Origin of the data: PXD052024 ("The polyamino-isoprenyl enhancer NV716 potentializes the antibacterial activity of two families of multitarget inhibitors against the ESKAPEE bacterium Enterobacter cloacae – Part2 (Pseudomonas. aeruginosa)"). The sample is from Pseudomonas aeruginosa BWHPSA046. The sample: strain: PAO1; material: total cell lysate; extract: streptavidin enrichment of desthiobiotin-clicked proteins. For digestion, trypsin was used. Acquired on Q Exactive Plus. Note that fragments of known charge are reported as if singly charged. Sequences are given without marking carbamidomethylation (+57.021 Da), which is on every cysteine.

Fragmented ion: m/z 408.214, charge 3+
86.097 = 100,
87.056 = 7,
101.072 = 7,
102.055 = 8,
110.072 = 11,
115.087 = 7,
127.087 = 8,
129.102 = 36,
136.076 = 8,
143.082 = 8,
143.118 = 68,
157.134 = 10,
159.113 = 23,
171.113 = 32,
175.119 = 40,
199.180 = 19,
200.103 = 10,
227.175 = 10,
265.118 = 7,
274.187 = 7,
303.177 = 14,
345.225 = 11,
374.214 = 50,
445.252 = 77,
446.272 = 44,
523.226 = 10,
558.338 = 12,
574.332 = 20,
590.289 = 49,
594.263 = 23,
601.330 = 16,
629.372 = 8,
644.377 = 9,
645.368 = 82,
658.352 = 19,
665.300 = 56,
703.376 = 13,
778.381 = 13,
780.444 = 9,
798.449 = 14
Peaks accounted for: y_1 +R (175.119), y_2 +Q (303.177), y_3 +A (374.214), y_4 +A (445.252), y_5 +L (558.338), y_6 +A (629.372), b_6 (523.226), b_7 +A (594.263), b_8 +A (665.300), b_9 +L (778.381), a_2 (87.056), internal-AA-CO (115.087), internal-AA (143.082), internal-AQ (200.103), imm. L/I (86.097), imm. Q (101.072), imm. E (102.055), imm. H (110.072)
Best hit: GGEAHAAALAAQR, 99%
Calculated monoisotopic mass: 1221.6214 Da
Intensity explained: 47%
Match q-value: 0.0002
Protein: Glutamate--cysteine ligase (gshA, Q9HTY6)
Protein positions: 423-435
Order not shown by the fragments: G1-A6